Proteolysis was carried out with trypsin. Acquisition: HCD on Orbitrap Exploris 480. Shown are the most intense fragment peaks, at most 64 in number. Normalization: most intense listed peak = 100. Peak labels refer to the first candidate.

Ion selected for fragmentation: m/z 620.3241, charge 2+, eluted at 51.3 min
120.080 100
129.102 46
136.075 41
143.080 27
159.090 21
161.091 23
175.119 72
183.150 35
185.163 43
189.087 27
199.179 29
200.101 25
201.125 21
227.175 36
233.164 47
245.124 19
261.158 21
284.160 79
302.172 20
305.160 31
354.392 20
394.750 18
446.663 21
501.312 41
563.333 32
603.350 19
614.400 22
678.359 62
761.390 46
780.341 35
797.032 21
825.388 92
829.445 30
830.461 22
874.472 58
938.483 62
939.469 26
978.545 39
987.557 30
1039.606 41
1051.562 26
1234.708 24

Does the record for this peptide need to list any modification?
Yes, record oxidation on M5.

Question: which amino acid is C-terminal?
It is arginine (R).

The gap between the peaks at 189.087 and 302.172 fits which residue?
Between the peaks lies a gap of 113.085, matching leucine or isoleucine (L/I), for which the residue mass is 113.084.

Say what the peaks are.
  120.080 F immonium
  825.388 y6+
  284.160 b3-H2O+
  175.119 y1+
  938.483 y7+
  678.359 y5+
  761.390 y6-CH4SO+
  227.175 internal LL
  563.333 y4+
  305.160 y2-NH3+
  199.179 internal LL-CO
  189.087 b2+
  1051.562 y8+
  161.091 a2+
  302.172 b3+

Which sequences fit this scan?
STLLM(ox)DLQFR (confidence 0.99)

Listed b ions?
b2 and b3.